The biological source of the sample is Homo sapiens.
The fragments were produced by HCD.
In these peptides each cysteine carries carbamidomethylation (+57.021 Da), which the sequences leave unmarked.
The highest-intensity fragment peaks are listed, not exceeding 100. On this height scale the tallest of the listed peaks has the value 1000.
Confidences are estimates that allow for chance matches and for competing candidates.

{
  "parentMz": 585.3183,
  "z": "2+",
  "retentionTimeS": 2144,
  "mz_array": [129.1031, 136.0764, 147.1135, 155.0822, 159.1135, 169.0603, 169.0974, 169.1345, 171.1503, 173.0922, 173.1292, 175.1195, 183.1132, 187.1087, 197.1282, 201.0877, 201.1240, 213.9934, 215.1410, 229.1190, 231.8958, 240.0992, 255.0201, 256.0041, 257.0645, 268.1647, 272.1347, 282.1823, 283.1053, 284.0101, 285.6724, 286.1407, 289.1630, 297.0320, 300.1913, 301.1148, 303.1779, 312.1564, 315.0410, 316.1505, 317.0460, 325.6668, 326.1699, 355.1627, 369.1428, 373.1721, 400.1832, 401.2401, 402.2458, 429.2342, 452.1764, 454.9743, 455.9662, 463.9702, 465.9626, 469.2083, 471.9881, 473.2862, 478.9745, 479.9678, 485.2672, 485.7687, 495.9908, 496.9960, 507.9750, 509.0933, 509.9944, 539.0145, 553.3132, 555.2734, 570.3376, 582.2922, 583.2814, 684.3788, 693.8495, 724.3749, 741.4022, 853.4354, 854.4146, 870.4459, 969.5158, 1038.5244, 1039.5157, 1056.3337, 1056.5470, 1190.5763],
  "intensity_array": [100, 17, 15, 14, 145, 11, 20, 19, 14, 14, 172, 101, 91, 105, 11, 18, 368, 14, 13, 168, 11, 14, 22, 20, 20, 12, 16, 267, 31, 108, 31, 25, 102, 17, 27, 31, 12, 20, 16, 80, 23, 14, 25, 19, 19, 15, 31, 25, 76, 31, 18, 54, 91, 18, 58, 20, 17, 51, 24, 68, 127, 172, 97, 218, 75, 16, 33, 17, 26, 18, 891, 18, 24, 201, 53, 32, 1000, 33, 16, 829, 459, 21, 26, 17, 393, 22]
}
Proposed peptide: ISVEGNPALNR (99%)
Mods: none
Molecular formula: C49H84N16O17
Share of listed intensity explained: 75%
Protein: Cytoplasmic dynein 1 intermediate chain 2 (DYNC1I2, Q13409)
Residues: 565-575
Organism: Homo sapiens
Precursor neutral mass: 1168.622 Da
Explained peaks: 741.4022 is y7, 570.3376 is y5, 870.4459 is y8, 969.5158 is y9, 1056.5470 is y10, 201.1240 is b2, 282.1823 is b3-H2O, 684.3788 is y6, 173.1292 is a2, 229.1190 is int(VE), 159.1135 is int(SV-CO), 187.1087 is int(SV), 289.1630 is y2, 175.1195 is y1, 183.1132 is b2-H2O, 316.1505 is int(SVE), 402.2458 is y3, 473.2862 is y4, 724.3749 is y7-NH3, 400.1832 is int(VEGN), 429.2342 is b4, 301.1148 is int(EGN), 283.1053 is int(EGN-H2O), 285.6724 is y5 2+, 300.1913 is b3, 553.3132 is y5-NH3, 1039.5157 is y10-NH3, 401.2401 is a4, 286.1407 is int(VEG), 169.0974 is int(PA), 582.2922 is b6-H2O, 272.1347 is y2-NH3, 373.1721 is int(SVEG)